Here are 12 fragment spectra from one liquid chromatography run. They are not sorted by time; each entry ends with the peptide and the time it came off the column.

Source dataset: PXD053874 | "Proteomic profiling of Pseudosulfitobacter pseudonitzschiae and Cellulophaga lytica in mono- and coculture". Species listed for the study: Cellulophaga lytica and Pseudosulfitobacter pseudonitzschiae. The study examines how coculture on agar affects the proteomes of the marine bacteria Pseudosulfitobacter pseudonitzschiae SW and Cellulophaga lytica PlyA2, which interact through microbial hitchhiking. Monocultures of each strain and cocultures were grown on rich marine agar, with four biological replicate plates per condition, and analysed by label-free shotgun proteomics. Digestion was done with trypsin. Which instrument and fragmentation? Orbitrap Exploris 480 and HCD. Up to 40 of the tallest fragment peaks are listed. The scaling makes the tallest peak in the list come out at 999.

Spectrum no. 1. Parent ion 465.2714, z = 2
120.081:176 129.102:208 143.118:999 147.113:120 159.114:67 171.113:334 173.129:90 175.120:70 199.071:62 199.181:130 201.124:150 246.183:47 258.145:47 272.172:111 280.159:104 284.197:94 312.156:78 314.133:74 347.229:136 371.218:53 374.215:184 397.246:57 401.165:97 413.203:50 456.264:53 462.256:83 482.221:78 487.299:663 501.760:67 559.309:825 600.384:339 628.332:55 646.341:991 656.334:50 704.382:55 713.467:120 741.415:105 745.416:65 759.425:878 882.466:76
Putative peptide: GLLSPDTVK, very high
Fragment assignments:
  129.10 y1-H2O
  143.12 a2
  147.11 y1
  171.11 b2
  173.13 LS-CO internal
  201.12 LS internal
  246.18 y2
  280.16 y5++
  284.20 b3
  314.13 PDT internal
  347.23 y3
  401.17 SPDT internal
  413.20 LSPD internal
  456.26 precursor-H2O++
  462.26 y4
  559.31 y5
  628.33 y6-H2O
  646.34 y6
  741.42 y7-H2O
  759.43 y7
Elution time: 22.6 minutes

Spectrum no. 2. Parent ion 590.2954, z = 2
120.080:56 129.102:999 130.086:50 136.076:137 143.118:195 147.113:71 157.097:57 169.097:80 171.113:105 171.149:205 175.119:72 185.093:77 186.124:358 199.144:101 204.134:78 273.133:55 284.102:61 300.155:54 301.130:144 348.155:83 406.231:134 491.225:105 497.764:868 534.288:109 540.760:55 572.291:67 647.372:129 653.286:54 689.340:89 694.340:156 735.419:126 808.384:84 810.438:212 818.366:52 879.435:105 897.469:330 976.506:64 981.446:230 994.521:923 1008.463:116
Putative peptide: VVYEHYQNK, very high
Fragment assignments:
  129.10 y1-H2O
  130.09 y1-NH3
  136.08 immonium Y
  147.11 y1
  171.15 a2
  199.14 b2
  491.23 y7++
  540.76 y8++
  689.34 y5
  981.45 y7
Likely co-fragmented peptide: GKPSYIQTTGK, 2+, precursor 590.32. Ions: b2 186.12, y2 204.13, y4 406.23, y5 534.29, y6 647.37, y7 810.44, y8 897.47, b9 976.51, y9 994.52
Elution time: 9.9 minutes

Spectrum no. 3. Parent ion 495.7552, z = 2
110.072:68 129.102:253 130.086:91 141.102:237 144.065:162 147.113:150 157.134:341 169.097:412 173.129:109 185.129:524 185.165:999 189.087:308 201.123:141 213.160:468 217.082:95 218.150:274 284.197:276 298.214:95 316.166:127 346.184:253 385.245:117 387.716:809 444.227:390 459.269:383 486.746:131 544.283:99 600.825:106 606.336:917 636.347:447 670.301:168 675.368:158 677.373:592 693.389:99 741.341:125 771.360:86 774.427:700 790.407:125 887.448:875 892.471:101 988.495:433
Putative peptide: DTPAFIGNR, very high
Fragment assignments:
  189.09 a2
  217.08 b2
  316.17 PAF internal
  346.18 y3
  387.72 y7++
  459.27 y4
  486.75 precursor-H2O++
  606.34 y5
  677.37 y6
  774.43 y7
Elution time: 21.7 minutes

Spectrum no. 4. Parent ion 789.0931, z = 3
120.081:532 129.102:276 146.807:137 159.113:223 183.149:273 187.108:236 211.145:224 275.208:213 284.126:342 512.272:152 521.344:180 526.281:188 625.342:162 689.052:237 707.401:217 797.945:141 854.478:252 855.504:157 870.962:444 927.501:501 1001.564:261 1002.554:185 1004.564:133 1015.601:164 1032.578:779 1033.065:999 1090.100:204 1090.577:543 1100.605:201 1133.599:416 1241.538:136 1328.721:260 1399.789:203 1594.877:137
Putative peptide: VSDPIIFGHAVEVFFADVFKK, very high
Fragment assignments:
  120.08 immonium F
  129.10 y1-H2O
  159.11 a2
  183.15 PI-CO internal
  187.11 b2
  211.15 PI internal
  275.21 y2
  284.13 b3-H2O
  512.27 b5
  521.34 y4
  707.40 y6
  854.48 y7
  870.96 y15++
  927.50 y16++
  1001.56 y8
  1032.58 y18++
  1090.10 y19++
  1100.61 y9
  1133.60 y20++
  1328.72 y11
  1399.79 y12
Elution time: 56.4 minutes

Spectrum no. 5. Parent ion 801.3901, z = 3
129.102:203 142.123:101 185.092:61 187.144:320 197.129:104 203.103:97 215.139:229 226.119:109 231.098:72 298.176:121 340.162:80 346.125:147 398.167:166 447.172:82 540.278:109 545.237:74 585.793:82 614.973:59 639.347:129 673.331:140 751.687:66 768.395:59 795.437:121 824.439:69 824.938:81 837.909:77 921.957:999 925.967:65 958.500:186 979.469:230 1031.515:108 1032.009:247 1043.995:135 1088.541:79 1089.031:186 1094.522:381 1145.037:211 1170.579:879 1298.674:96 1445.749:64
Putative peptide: ITTEDPANDFKPDYGVVTTYR, very high
Fragment assignments:
  185.09 TT-H2O internal
  187.14 a2
  197.13 b2-H2O
  203.10 TT internal
  215.14 b2
  231.10 TE internal
  298.18 b3-H2O
  346.13 TED internal
  398.17 DPAN internal
  447.17 TTED internal
  540.28 y4
  545.24 PANDF internal
  585.79 y10++
  639.35 y5
  673.33 PANDFK internal
  795.44 y7
  837.91 y14++
  921.96 y16++
  958.50 y8
  979.47 y17++
  1044.00 y18++
  1094.52 y19++
  1145.04 y20++
  1170.58 y10
  1298.67 y11
  1445.75 y12
Elution time: 29.4 minutes

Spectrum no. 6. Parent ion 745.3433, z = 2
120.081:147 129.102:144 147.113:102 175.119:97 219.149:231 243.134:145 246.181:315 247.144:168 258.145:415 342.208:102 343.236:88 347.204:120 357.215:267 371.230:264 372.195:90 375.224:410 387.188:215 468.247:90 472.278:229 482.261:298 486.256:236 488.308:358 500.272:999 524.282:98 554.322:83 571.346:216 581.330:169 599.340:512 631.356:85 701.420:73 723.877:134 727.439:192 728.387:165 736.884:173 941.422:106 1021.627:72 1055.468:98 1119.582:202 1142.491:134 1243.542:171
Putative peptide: VFTSNSQEDYATK, very high
Fragment assignments:
  120.08 immonium F
  129.10 y1-H2O
  147.11 y1
  219.15 a2
  247.14 b2
  482.26 y4
  941.42 y8
  1055.47 y9
  1142.49 y10
  1243.54 y11
Elution time: 15.0 minutes

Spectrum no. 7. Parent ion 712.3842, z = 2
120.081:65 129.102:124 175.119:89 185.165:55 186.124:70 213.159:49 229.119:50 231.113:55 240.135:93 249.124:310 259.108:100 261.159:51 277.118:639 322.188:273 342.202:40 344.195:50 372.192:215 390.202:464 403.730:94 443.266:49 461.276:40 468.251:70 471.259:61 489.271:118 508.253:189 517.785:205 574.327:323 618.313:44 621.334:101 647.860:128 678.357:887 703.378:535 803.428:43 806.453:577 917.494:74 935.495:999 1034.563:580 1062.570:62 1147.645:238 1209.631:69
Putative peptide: EFLVEKGIGEFR, very high
Fragment assignments:
  120.08 immonium F
  175.12 y1
  185.17 LV-CO internal
  186.12 KG internal
  213.16 LV internal
  229.12 VE internal
  249.12 a2
  259.11 b2-H2O
  261.16 FL internal
  277.12 b2
  322.19 y2
  342.20 LVE internal
  372.19 b3-H2O
  390.20 b3
  403.73 y7++
  461.28 a4
  468.25 y8++
  471.26 b4-H2O
  489.27 b4
  508.25 y4
  517.79 y9++
  574.33 y10++
  618.31 b5
  621.33 y5
  647.86 y11++
  678.36 y6
  703.38 precursor-H2O++
  803.43 b7
  806.45 y7
  935.50 y8
  1034.56 y9
  1147.65 y10
Elution time: 30.7 minutes

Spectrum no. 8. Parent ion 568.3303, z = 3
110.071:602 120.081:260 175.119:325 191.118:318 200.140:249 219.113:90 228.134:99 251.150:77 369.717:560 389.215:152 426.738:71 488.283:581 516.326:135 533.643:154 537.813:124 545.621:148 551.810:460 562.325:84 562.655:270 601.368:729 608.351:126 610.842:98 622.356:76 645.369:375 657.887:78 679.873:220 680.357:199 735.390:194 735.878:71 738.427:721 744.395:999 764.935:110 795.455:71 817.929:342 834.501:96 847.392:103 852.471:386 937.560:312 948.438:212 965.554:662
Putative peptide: NLVRPSQGIHLVVDR, very high
Fragment assignments:
  110.07 immonium H
  175.12 y1
  200.14 a2
  228.13 b2
  251.15 IH internal
  369.72 y6++
  389.22 y3
  426.74 b8++
  488.28 y4
  551.81 b10++
  562.66 precursor-NH3+++
  601.37 y5
  608.35 b11++
  610.84 y11++
  657.89 b12++
  738.43 y6
  764.94 b14++
  795.46 b7
  852.47 b8
  937.56 a9
  965.55 b9
Likely co-fragmented peptide: AFEDRLDTIENVRK, 3+, precursor 569.30. Ions: b2 219.11, y4 516.33, y5 645.37, b7 847.39, b8 948.44
Elution time: 23.3 minutes

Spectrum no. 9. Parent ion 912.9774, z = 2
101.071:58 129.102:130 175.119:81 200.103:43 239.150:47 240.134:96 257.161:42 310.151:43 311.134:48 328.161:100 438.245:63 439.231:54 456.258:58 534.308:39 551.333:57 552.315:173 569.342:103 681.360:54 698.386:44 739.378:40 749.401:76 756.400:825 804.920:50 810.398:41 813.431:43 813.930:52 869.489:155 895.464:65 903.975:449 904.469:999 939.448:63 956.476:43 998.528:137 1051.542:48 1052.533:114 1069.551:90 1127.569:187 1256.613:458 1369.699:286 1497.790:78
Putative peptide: QAQKIEEEIPGAQVER, very high
Fragment assignments:
  101.07 a1
  175.12 y1
  200.10 b2
  257.16 QK internal
  310.15 b3-H2O
  311.13 b3-NH3
  328.16 b3
  438.25 b4-H2O
  439.23 b4-NH3
  456.26 b4
  551.33 b5-H2O
  552.32 b5-NH3
  569.34 b5
  681.36 b6-NH3
  698.39 b6
  739.38 y7-NH3
  749.40 y13++
  756.40 y7
  804.92 y14-NH3++
  810.40 b7-NH3
  813.43 y14++
  813.93 y14++ isotope
  869.49 y8
  903.98 precursor-H2O++
  904.47 precursor-NH3++
  939.45 b8-NH3
  956.48 b8
  998.53 y9
  1051.54 b9-H2O
  1052.53 b9-NH3
  1069.55 b9
  1127.57 y10
  1256.61 y11
  1369.70 y12
  1497.79 y13
Elution time: 20.6 minutes

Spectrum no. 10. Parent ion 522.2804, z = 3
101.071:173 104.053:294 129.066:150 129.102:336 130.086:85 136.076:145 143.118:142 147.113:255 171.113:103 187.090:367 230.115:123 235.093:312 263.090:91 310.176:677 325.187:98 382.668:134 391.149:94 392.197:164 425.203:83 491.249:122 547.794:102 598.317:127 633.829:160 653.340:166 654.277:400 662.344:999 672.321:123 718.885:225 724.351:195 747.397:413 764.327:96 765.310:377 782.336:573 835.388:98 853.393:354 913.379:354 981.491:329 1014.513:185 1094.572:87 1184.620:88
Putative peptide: AGLGATLKEGELDYK, very high
Fragment assignments:
  101.07 a2
  129.07 b2
  129.10 y1-H2O
  130.09 y1-NH3
  136.08 immonium Y
  143.12 GL-CO internal
  147.11 y1
  171.11 GL internal
  230.12 GAT internal
  310.18 y2
  425.20 y3
  491.25 y8++
  547.79 y9++
  598.32 y10++
  633.83 y11++
  653.34 y12-H2O++
  662.34 y12++
  718.89 y13++
  724.35 y6
  747.40 y14++
  835.39 y7-H2O
  853.39 y7
  981.49 y8
  1094.57 y9
Likely co-fragmented peptide: MMQMMGGMK, 2+, precursor 522.71. Ions: b2 263.09, b3 391.15, y4 392.20, y6 654.28, y7 782.34, y8 913.38
Elution time: 25.2 minutes

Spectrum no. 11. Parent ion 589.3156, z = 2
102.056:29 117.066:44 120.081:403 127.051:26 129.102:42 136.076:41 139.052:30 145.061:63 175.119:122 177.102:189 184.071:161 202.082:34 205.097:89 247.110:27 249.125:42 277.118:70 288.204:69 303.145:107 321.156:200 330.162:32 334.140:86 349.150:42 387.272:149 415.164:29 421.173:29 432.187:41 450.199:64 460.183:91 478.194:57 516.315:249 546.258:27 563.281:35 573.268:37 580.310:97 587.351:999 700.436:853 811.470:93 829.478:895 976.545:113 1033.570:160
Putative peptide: GSGFEIAEVLR, very high
Fragment assignments:
  102.06 immonium E
  117.07 a2
  120.08 immonium F
  127.05 b2-H2O
  145.06 b2
  175.12 y1
  177.10 GF-CO internal
  184.07 b3-H2O
  202.08 b3
  205.10 GF internal
  249.13 FE-CO internal
  277.12 FE internal
  288.20 y2
  321.16 a4
  334.14 GFE internal
  349.15 b4
  387.27 y3
  421.17 SGFE internal
  450.20 a5
  460.18 b5-H2O
  478.19 b5
  516.32 y4
  573.27 b6-H2O
  580.31 precursor-H2O++
  587.35 y5
  700.44 y6
  811.47 y7-H2O
  829.48 y7
  976.55 y8
  1033.57 y9
Elution time: 36.3 minutes

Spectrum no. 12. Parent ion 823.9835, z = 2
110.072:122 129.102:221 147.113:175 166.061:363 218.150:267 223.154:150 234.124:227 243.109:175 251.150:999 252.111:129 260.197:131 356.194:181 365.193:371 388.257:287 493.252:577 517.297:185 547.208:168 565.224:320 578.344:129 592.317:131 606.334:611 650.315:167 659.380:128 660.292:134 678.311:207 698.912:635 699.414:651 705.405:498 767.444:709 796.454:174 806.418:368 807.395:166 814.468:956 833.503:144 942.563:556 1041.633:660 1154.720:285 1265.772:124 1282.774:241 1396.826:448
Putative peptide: IHNQIVKPTVEGLAK, very high
Fragment assignments:
  110.07 immonium H
  129.10 y1-H2O
  147.11 y1
  218.15 y2
  223.15 a2
  243.11 NQ internal
  251.15 b2
  252.11 HN internal
  356.19 NQI internal
  365.19 b3
  388.26 y4
  493.25 b4
  517.30 y5
  578.34 a5
  606.33 b5
  698.91 y13++
  699.41 y13++ isotope
  705.41 b6
  767.44 y14++
  796.45 y8-H2O
  814.47 y8
  833.50 b7
  942.56 y9
  1041.63 y10
  1154.72 y11
  1282.77 y12
  1396.83 y13
Elution time: 17.7 minutes